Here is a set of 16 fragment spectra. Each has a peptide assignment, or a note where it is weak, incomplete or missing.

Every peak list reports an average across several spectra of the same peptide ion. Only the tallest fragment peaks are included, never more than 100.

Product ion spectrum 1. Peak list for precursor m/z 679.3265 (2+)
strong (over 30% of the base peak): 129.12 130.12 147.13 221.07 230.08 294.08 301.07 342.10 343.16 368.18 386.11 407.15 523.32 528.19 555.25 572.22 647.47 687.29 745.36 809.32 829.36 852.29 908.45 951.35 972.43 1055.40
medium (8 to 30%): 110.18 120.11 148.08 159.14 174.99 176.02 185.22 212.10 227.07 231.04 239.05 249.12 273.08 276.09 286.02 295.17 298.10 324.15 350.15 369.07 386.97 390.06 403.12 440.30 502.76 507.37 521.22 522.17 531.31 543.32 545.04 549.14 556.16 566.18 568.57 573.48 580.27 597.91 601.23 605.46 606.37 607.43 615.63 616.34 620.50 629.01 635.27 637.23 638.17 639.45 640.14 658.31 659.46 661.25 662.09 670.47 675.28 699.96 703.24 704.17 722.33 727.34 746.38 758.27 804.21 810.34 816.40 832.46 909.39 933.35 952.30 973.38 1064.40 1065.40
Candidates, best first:
#1 FTHYSSEVIM(ox)K: 99%
Elemental formula: C61H92N14O19S
Residues whose order the peaks leave open: F1-T2
Peak annotations:
147.13: y1 +K
294.08: y2 +M(ox)
407.15: y3 +I
635.27: y5 +EV
722.33: y6 +S
809.32: y7 +S
972.43: y8 +Y
555.25: y9(2+) +H
249.12: b2 +FT
386.11: b3 +H
549.14: b4 +Y
852.29: b7 +SSE
951.35: b8 +V
1064.40: b9 +I
129.12: y1-H2O
276.09: y2-H2O
368.18: b3-H2O
933.35: b8-H2O
221.07: a2
521.22: a4
670.47: parent-H2O(2+)
386.97: b3 M+1
810.34: y7 M+1
952.30: b8 M+1
973.38: y8 M+1
1065.40: b9 M+1

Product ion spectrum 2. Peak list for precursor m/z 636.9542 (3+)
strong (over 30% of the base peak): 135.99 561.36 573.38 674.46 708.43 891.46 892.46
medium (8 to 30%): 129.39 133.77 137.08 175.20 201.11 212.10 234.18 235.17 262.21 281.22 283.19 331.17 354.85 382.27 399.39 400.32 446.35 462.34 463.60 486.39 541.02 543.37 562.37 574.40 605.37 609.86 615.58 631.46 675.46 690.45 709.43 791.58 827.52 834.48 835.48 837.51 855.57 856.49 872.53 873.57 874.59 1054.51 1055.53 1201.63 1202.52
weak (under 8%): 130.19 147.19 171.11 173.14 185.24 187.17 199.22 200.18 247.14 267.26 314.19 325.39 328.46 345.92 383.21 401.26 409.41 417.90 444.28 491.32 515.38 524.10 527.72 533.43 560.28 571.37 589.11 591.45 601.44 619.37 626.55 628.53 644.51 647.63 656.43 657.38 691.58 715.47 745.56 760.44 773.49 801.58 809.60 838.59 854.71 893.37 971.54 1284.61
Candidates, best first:
#1 HPNLVM(ox)FYGC(cam)TSSHSR: 99%
Elemental formula: C81H121N25O25S2
Residues whose order the peaks leave open: H1-P2, N3-L4
Peak annotations:
175.20: y1 +R
262.21: y2 +S
399.39: y3 +H
200.18: y3(2+)
486.39: y4 +S
573.38: y5 +S
674.46: y6 +T
834.48: y7 +C(cam)
417.90: y7(2+)
891.46: y8 +G
446.35: y8(2+)
1054.51: y9 +Y
527.72: y9(2+)
1201.63: y10 +F
601.44: y10(2+)
235.17: b2 +HP
462.34: b4 +NL
561.36: b5 +V
281.22: b5(2+)
708.43: b6 +M(ox)
354.85: b6(2+)
855.57: b7 +F
382.27: y3-NH3
656.43: y6-H2O
657.38: y6-NH3
331.17: b3-H2O
444.28: b4-H2O
543.37: b5-H2O
690.45: b6-H2O
837.51: b7-H2O
533.43: a5
827.52: a7
135.99: Imm-Y
562.37: b5 M+1
574.40: y5 M+1
675.46: y6 M+1
691.58: b6-H2O M+1
709.43: b6 M+1
835.48: y7 M+1
838.59: b7-H2O M+1
856.49: b7 M+1
892.46: y8 M+1
1055.53: y9 M+1
1202.52: y10 M+1

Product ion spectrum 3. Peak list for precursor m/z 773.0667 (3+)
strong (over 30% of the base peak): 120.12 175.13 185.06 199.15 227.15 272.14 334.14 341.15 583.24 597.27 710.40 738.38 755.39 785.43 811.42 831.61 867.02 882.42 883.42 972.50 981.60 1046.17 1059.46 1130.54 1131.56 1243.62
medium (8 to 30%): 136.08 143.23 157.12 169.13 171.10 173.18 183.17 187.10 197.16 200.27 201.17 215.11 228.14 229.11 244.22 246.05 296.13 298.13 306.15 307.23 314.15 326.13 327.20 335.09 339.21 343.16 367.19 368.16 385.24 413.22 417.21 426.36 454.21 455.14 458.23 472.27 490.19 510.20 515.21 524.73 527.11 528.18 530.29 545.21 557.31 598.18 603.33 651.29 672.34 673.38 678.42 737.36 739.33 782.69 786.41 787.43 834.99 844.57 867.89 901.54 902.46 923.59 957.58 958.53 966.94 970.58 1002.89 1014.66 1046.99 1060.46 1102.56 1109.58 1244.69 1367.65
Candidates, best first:
#1 IISASIAGDM(ox)VLASAYSHELPR: 99%
Elemental formula: C101H165N27O33S
Residues whose order the peaks leave open: A4-S5, G8-M10, H18-L20
Peak annotations:
175.13: y1 +R
272.14: y2 +P
651.29: y5 +HEL
326.13: y5(2+)
738.38: y6 +S
901.54: y7 +Y
972.50: y8 +A
1059.46: y9 +S
1130.54: y10 +A
1243.62: y11 +L
672.34: y12(2+) +V
831.61: y15(2+) +GDM(ox)
867.02: y16(2+) +A
923.59: y17(2+) +I
1046.17: y20(2+) +SAS
1102.56: y21(2+) +I
227.15: b2 +II
314.15: b3 +S
472.27: b5 +AS
157.12: y1-H2O
296.13: b3-H2O
454.21: b5-H2O
1014.66: b20-H2O(2+)
199.15: a2
557.31: a6
367.19: b4-H2O or y3-H2O
385.24: y3 or b4
966.94: y18(2+) or b19(2+)
136.08: Imm-Y
739.33: y6 M+1
1060.46: y9 M+1
1131.56: y10 M+1
1244.69: y11 M+1

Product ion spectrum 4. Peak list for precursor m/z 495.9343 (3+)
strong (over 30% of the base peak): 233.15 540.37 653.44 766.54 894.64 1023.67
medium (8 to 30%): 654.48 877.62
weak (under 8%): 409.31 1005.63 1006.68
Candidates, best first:
#1 FLAMEQLLVEHR: 90%
Elemental formula: C67H108N18O18S
Residues whose order the peaks leave open: F1-L2, A3-M4, V9-R12
Peak annotations:
540.37: y4
653.44: y5 +L
766.54: y6 +L
894.64: y7 +Q
1023.67: y8 +E
409.31: y10(3+) +AM
877.62: y7-NH3
1005.63: y8-H2O
1006.68: y8-NH3
233.15: a2
654.48: y5 M+1

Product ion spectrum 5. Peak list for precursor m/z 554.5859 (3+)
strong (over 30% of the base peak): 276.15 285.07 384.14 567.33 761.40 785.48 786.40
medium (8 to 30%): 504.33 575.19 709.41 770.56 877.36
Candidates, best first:
#1 GAFHSS(ph)PLHSSADIR: 40%
#2 GAFHS(ph)SPLHSSADIR: 10%
#3 GAFHSSPLHS(ph)SADIR: 5%
Peak annotations for the leading candidate:
785.48: y7
276.15: b3 +GAF
877.36: b8
285.07: b6-H3PO4(2+)
786.40: y7 M+1

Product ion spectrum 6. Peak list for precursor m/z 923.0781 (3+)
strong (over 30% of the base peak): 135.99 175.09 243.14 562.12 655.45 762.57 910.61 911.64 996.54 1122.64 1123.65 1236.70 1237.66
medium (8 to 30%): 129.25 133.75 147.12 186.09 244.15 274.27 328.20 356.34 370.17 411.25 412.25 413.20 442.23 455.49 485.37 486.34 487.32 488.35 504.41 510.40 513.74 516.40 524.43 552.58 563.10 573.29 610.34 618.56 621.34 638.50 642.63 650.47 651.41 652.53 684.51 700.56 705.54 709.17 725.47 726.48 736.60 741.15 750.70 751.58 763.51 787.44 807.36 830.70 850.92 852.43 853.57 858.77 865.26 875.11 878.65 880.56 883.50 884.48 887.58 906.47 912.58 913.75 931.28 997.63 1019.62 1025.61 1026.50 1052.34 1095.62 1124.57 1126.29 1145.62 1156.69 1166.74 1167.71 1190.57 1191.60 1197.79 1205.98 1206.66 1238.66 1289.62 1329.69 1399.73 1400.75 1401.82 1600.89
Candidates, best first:
#1 GGQIC(cam)FSC(cam)QQ(deam)SLYN(deam)PDGQSNLHVR: 35%
#2 GGQIC(cam)FSC(cam)Q(deam)QSLYN(deam)PDGQSNLHVR: 20%
#3 GGQIC(cam)FSC(cam)Q(deam)Q(deam)SLYNPDGQSNLHVR: 15%
#4 GGQIC(cam)FSC(cam)QQ(deam)SLYNPDGQ(deam)SNLHVR: 10%
Peak annotations for the leading candidate:
175.09: y1 +R
274.27: y2 +V
411.25: y3 +H
524.43: y4 +L
638.50: y5 +N
725.47: y6 +S
853.57: y7 +Q
910.61: y8 +G
1025.61: y9 +D
1122.64: y10 +P
562.12: y10(2+)
1237.66: y11 +N(deam)
1400.75: y12 +Y
1600.89: y14 +SL
1206.66: y20(2+)
243.14: b3 +GGQ
356.34: b4 +I
516.40: b5 +C(cam)
684.51: b12(2+)
135.99: Imm-Y
911.64: y8 M+1
1026.50: y9 M+1
1238.66: y11 M+1
1401.82: y12 M+1

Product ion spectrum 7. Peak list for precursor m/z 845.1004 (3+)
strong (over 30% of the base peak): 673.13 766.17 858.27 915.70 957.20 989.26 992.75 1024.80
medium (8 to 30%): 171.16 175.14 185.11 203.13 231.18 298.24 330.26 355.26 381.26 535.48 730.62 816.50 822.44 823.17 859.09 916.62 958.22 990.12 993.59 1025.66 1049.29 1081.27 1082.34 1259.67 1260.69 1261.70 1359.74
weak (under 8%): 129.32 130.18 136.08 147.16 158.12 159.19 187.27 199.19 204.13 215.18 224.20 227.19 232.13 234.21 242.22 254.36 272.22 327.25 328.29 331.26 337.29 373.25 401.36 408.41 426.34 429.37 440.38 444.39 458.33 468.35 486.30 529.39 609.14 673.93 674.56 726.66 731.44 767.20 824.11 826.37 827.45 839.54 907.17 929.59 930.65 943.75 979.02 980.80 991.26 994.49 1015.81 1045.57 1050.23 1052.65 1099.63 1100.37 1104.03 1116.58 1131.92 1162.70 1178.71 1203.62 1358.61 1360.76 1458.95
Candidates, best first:
#1 IGTTLAM(ox)DALADGAFPRPPSAAAFR: 99%
Elemental formula: C112H177N31O34S
Residues whose order the peaks leave open: I1-G2, G13-R17, P18-F24
Peak annotations:
175.14: y1 +R
816.50: y8
673.13: y13(2+)
730.62: y14(2+) +D
766.17: y15(2+) +A
822.44: y16(2+) +L
858.27: y17(2+) +A
915.70: y18(2+) +D
989.26: y19(2+) +M(ox)
1024.80: y20(2+) +A
1081.27: y21(2+) +L
171.16: b2 +IG
272.22: b3 +T
373.25: b4 +T
486.30: b5 +L
158.12: y1-NH3
355.26: b4-H2O
468.35: b5-H2O
535.48: y5 or y10(2+)

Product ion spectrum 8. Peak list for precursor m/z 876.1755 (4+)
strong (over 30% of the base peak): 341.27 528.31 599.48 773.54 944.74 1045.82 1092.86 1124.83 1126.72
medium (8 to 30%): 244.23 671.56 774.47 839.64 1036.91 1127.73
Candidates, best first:
#1 KPALAVATSSAEQSATTAEGM(ox)RPNEVDGPDYPPK: 90%
Elemental formula: C148H237N41O55S
Residues whose order the peaks leave open: K1-P2, A3-S9, S10-E12, A18-D27, G28-Y31, P33-K34
Peak annotations:
244.23: y2 +PK
341.27: y3 +P
773.54: y7
944.74: y17(2+)
1045.82: y19(2+) +TT
1124.83: y21(2+) +SA
1092.86: y32(3+)
839.64: b9
1126.72: b12 +SAE
671.56: b14(2+) +QS
1036.91: y19-H2O(2+) or y19-NH3(2+)
774.47: y7 M+1
1127.73: b12 M+1

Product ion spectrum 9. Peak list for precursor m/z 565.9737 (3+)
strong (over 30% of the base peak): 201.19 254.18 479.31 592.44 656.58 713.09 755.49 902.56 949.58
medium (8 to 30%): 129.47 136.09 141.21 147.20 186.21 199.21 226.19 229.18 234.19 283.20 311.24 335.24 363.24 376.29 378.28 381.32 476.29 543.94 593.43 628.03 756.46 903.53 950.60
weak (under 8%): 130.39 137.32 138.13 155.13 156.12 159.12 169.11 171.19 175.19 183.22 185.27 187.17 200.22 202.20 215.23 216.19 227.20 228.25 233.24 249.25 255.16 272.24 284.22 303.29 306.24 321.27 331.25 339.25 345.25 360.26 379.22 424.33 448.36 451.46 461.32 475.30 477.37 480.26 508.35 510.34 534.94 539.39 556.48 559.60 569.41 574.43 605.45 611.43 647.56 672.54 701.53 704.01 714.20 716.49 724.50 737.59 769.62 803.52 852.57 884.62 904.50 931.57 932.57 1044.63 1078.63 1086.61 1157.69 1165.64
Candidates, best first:
#1 GTILGPAHPQLTEFSK: 99%
Elemental formula: C77H122N20O23
Residues whose order the peaks leave open: G1-T2
Peak annotations:
147.20: y1 +K
234.19: y2 +S
381.32: y3 +F
510.34: y4 +E
611.43: y5 +T
724.50: y6 +L
852.57: y7 +Q
949.58: y8 +P
475.30: y8(2+)
1086.61: y9 +H
543.94: y9(2+)
1157.69: y10 +A
628.03: y11(2+) +P
656.58: y12(2+) +G
713.09: y13(2+) +L
769.62: y14(2+) +I
159.12: b2 +GT
272.24: b3 +I
539.39: b6 +LGP
141.21: b2-H2O
254.18: b3-H2O
592.44: b7-H2O
593.43: b7-H2O M+1
950.60: y8 M+1

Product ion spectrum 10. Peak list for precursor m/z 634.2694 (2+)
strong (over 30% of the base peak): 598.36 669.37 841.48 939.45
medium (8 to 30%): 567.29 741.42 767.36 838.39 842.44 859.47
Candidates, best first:
#1 GGDVTAAEAGS(ph)PR: 90%
Elemental formula: C47H79N16O23P
Residues whose order the peaks leave open: G1-V4, A7-E8, A9-R13
Peak annotations:
567.29: y5
767.36: y7 +AE
838.39: y8 +A
939.45: y9 +T
598.36: y6-H3PO4
669.37: y7-H3PO4
841.48: y9-H3PO4
842.44: y9-H3PO4 M+1

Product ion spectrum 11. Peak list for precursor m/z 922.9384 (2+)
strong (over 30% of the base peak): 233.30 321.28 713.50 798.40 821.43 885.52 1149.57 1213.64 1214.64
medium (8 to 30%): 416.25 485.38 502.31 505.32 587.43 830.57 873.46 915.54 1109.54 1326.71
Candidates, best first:
#1 IFSNGLSQLSM(ox)GASDSSK: 90%
Elemental formula: C76H125N21O30S
Residues whose order the peaks leave open: I1-G5, S7-L9, M11-D15, S16-K18
Peak annotations:
321.28: y3 +SSK
798.40: y8
885.52: y9 +S
1213.64: y12 +SQL
1326.71: y13 +L
505.32: y5-H2O
1109.54: y11-NH3
502.31: b5-NH3
830.57: b8-NH3
233.30: a2
1214.64: y12 M+1

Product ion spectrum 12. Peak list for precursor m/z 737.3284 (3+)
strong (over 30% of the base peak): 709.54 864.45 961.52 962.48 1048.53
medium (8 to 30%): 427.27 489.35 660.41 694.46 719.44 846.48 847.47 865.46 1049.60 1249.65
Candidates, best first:
#1 GYSHKPEEYASPEDMAN(deam)GVK: 60%
Peak annotations:
489.35: y5
864.45: y8 +EDM
961.52: y9 +P
1048.53: y10 +S
1249.65: b11
846.48: y8-H2O
427.27: b4-H2O
865.46: y8 M+1
962.48: y9 M+1
1049.60: y10 M+1

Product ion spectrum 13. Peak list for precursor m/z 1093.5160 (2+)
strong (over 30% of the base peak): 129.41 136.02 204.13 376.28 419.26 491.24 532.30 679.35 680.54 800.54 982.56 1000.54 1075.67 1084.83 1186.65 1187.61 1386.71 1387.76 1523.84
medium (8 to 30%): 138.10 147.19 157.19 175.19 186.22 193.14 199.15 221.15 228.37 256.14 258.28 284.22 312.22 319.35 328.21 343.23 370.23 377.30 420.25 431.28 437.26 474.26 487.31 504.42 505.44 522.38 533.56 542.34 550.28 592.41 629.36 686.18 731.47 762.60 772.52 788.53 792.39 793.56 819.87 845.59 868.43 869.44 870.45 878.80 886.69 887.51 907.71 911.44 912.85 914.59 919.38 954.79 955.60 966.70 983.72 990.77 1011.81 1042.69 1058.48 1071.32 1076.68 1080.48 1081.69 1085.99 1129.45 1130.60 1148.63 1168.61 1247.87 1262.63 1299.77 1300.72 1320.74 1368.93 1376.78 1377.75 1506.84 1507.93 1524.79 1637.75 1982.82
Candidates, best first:
#1 GYESIIHSIGSSYLSTDGN(deam)GK: 99%
Elemental formula: C94H144N24O36
Residues whose order the peaks leave open: G1-Y2, E3-S4
Peak annotations:
147.19: y1 +K
204.13: y2 +G
319.35: y3 +N(deam)
376.28: y4 +G
491.24: y5 +D
592.41: y6 +T
679.35: y7 +S
792.39: y8 +L
955.60: y9 +Y
1042.69: y10 +S
1129.45: y11 +S
1186.65: y12 +G
1299.77: y13 +I
1386.71: y14 +S
1523.84: y15 +H
762.60: y15(2+)
221.15: b2 +GY
437.26: b4 +ES
550.28: b5 +I
800.54: b7 +IH
887.51: b8 +S
1000.54: b9 +I
1507.93: b14
1982.82: b19
186.22: y2-H2O
474.26: y5-NH3
1168.61: y12-H2O
1506.84: y15-NH3
419.26: b4-H2O
532.30: b5-H2O
869.44: b8-H2O
982.56: b9-H2O
1376.78: b13-H2O
193.14: a2
772.52: a7
1084.83: parent-H2O(2+)
136.02: Imm-Y
377.30: y4 M+1
420.25: b4-H2O M+1
793.56: y8 M+1
870.45: b8-H2O M+1
983.72: b9-H2O M+1
1130.60: y11 M+1
1187.61: y12 M+1
1300.72: y13 M+1
1377.75: b13-H2O M+1
1387.76: y14 M+1
1524.79: y15 M+1

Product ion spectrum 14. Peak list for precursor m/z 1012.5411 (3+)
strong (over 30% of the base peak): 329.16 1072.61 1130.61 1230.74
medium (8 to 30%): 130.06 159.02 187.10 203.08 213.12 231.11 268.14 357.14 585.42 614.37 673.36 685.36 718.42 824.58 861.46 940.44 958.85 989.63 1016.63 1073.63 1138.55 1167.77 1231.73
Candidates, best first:
#1 ITYADLYQLAGVVAVEVTGGPTVEFIPGR: 60%
Peak annotations:
329.16: y3 +PGR
718.42: y6 +EFI
1072.61: y10
1230.74: y12 +TG
187.10: a2
940.44: a8
1073.63: y10 M+1
1231.73: y12 M+1

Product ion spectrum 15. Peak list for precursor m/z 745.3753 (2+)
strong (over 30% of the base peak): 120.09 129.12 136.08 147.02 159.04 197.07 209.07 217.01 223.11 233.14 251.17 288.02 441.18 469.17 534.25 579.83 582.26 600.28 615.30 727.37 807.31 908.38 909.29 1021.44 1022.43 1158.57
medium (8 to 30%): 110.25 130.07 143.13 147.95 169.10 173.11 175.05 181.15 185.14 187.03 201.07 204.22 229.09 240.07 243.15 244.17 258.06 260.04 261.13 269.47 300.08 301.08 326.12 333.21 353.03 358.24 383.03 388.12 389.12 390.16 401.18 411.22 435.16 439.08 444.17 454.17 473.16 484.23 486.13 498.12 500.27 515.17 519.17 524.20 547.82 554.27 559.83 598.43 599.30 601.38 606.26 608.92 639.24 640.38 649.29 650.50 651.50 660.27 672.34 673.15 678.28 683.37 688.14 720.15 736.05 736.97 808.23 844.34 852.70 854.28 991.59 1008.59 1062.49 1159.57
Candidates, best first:
#1 FLAHITSGEGSGWK: 99%
Elemental formula: C68H100N18O20
Residues whose order the peaks leave open: F1-L2, G8-E9, G10-S11
Peak annotations:
147.02: y1 +K
333.21: y2 +W
390.16: y3 +G
534.25: y5 +GS
720.15: y7 +GE
807.31: y8 +S
908.38: y9 +T
1021.44: y10 +I
1158.57: y11 +H
579.83: y11(2+)
615.30: y12(2+) +A
261.13: b2 +FL
469.17: b4 +AH
582.26: b5 +I
683.37: b6 +T
129.12: y1-H2O
243.15: b2-H2O
233.14: a2
441.18: a4
554.27: a5
159.04: Imm-W
808.23: y8 M+1
909.29: y9 M+1
1022.43: y10 M+1
1159.57: y11 M+1

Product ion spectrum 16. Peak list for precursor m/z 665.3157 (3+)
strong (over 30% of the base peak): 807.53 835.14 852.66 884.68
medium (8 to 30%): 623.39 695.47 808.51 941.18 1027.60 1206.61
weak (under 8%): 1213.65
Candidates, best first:
#1 ILVFDEADHM(ox)LAEDGFR: 90%
Elemental formula: C88H132N22O29S
Residues whose order the peaks leave open: F4-A7, D8-M10, L11-A12, E13-R17
Peak annotations:
623.39: y5
807.53: y7 +LA
1206.61: y10 +DHM(ox)
835.14: y14(2+)
884.68: y15(2+) +V
941.18: y16(2+) +L

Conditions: Sampled organism(s): Zea mays. Fragmentation mode: HCD. The fragment scans are low resolution (about ±0.5 m/z).